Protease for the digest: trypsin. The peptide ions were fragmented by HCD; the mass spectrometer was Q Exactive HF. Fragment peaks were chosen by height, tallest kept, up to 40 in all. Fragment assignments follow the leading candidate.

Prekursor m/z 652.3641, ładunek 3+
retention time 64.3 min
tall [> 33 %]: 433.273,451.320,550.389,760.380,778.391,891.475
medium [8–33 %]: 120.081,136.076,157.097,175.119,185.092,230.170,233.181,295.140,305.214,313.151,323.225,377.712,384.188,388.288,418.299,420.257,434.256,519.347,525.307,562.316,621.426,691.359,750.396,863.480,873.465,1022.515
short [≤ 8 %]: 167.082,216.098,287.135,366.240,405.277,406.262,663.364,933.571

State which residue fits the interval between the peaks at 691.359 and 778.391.
The step is 87.032; serine (S) has residue mass 87.032 and matches it.

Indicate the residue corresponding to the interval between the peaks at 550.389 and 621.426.
The interval measures 71.037 and matches alanine (A), residue mass 71.037.

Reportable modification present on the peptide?
Yes, record a TMTpro tag on the N-terminus and a TMTpro tag on K12.

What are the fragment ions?
451.32: y1; 778.39: b4; 550.39: y2; 760.38: b4-H2O; 433.27: b1; 891.48: b5; 621.43: y3; 305.21: cleaved tag; 691.36: b3; 562.32: b2; 313.15: int. PSQ; 295.14: int. PSQ-H2O; 863.48: a5; 1022.52: b6; 873.47: b5-H2O; 157.10: int. PS-CO; 384.19: int. PSQA; 750.40: a4; 185.09: int. PS; 933.57: y6; 216.10: int. SQ; 287.14: int. SQA; 663.36: a3; 405.28: a1; 167.08: int. PS-H2O

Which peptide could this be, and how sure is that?
[TMTpro]-QEESLMPSQAVK[TMTpro] [secure]